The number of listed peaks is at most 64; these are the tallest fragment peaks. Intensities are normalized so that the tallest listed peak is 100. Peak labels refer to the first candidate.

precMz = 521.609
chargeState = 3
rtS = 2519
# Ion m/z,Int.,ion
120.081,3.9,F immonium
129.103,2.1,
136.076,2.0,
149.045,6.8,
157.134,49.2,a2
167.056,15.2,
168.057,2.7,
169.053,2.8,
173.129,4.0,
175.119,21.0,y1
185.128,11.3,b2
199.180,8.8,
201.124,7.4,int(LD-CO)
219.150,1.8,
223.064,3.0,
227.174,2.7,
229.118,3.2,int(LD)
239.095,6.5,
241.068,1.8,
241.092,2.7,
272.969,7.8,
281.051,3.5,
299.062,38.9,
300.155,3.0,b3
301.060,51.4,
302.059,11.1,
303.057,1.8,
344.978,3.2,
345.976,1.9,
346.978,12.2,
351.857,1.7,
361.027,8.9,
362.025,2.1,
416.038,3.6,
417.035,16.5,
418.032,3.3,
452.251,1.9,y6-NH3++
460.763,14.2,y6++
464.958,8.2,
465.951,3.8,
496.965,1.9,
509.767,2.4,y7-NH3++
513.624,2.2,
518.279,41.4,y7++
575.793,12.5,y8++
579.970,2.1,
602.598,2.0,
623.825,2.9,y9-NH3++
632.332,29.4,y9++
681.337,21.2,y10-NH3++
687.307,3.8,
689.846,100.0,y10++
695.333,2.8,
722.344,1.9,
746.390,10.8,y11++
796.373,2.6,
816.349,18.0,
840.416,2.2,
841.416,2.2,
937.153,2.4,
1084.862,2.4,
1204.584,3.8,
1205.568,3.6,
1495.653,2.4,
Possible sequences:
  ALDLDDRWQFKR | 99%
Calculated mass: 1561.8001 Da | Backbone bonds with an ion: 7 of 11 | Protein: BRCA1-A complex subunit Abraxas 1 (ABRAXAS1, Q6UWZ7) | Location: 348-359 | Organism: Homo sapiens | Measured neutral mass: 1561.805 Da

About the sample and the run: The sample under study is from Homo sapiens. The digesting enzyme was trypsin. For these spectra the fragmentation method was HCD.